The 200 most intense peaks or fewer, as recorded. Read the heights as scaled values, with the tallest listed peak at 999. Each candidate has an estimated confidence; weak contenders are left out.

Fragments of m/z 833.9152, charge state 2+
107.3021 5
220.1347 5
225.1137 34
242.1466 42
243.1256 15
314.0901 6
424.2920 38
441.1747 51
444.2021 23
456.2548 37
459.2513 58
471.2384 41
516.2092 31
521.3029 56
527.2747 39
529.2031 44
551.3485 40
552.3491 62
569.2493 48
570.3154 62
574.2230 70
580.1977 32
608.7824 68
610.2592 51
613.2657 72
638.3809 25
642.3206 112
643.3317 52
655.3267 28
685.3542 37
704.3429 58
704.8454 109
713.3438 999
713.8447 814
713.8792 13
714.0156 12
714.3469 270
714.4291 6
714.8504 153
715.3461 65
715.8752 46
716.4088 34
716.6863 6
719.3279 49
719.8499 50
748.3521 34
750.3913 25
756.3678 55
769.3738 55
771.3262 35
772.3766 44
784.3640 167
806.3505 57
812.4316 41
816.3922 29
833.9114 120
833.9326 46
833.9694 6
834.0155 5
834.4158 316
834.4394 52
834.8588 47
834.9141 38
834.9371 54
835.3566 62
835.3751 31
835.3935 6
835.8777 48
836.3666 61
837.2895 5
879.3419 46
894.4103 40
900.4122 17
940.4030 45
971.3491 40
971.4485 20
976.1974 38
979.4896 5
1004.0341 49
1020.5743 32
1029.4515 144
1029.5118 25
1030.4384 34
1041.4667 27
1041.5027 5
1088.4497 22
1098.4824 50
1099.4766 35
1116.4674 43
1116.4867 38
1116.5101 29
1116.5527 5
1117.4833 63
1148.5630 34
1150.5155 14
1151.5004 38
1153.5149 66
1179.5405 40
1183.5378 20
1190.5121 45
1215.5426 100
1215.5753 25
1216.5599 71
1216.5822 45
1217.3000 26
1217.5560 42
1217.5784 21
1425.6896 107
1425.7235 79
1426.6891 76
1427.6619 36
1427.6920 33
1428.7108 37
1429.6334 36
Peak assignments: 242.1466 b2; 456.2548 y4; 551.3485 b5; 638.3809 b6; 642.3206 y5; 655.3267 internal-PIVSEE; 704.3429 y12-18(2+); 713.3438 y12(2+); 713.8447 y12(2+) iso1; 714.3469 y12(2+) iso2; 714.8504 y12(2+) iso3; 750.3913 b7-17; 833.9114 precursor(2+); 900.4122 y7; 1029.4515 y8; 1098.4824 y9-18; 1099.4766 y9-18 iso1; 1116.4867 y9; 1215.5426 y10; 1425.6896 y12; 1426.6891 y12 iso1; 1427.6920 y12 iso2
Top candidate: LQPIVSEEEWAHTK 85%
Modified residues: none | Chemical formula: C75H115N19O24 | Bonds covered: 7 of 13 | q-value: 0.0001 | Measured neutral mass: 1665.816 Da | Cleavage: one end was not made by the enzyme

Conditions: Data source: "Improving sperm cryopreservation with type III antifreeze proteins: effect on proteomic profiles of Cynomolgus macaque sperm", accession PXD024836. Experimental condition: organism: Macaca fascicularis; material: sperm. The proteins underwent trypsin digestion. Spectrometer: timsTOF Pro.